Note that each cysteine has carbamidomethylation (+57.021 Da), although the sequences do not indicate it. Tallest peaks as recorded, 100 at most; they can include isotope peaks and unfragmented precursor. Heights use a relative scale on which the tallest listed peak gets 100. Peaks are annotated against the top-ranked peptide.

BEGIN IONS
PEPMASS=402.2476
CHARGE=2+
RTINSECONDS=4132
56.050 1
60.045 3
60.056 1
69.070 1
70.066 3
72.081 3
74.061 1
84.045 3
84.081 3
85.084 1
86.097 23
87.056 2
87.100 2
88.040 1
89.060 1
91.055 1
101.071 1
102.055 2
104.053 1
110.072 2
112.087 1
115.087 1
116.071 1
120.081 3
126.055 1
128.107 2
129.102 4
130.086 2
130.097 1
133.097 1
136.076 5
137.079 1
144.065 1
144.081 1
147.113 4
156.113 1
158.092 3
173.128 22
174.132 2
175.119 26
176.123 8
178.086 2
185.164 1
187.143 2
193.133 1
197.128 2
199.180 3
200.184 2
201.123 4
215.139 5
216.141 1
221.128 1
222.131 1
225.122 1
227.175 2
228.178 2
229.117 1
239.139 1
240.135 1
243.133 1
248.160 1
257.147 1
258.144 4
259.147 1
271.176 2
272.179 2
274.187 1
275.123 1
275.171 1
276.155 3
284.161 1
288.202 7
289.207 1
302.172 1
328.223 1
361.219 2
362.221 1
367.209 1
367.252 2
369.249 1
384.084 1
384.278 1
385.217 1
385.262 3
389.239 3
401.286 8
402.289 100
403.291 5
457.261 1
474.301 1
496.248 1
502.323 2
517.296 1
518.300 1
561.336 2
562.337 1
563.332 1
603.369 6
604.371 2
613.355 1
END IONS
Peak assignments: y1 = 147.11 | y2 = 276.16 | y3 = 389.24 | y4 = 502.32 | y5 = 603.37 | b2 = 201.12 | b3 = 302.17 | y1-H2O = 129.10 | y1-NH3 = 130.09 | y2-H2O = 258.14 | b3-H2O = 284.16 | a1 = 60.05 | a2 = 173.13 | internal LTL = 328.22 | internal TLIE = 457.26 | T immonium = 74.06 | E-H2O immonium = 84.05 | K-NH3 immonium = 84.08 | L/I immonium = 86.10 | E immonium = 102.06 | K-NH3 immonium iso1 = 85.08 | L/I immonium iso1 = 87.10 | a2 iso1 = 174.13 | y2-H2O iso1 = 259.15 | y5 iso1 = 604.37
Rank 1: SLTLIEK
Est. probability: 95%
Error: +0.8 ppm
Explained intensity: 29%
Backbone bonds with an ion: 5 of 6
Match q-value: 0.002
Precursor neutral mass: 802.481 Da
Stretches of unproven order: S1-L2

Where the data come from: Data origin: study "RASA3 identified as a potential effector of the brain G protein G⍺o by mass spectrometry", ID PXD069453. Sample: Mus musculus. The sample: material: whole brain lysate immunoprecipitate; treatment: anti-Gαo IP, GDP; dose: 100 µM nucleotide; extract: gel plug in-gel tryptic digest. enzyme=trypsin. Measured on Q Exactive Plus.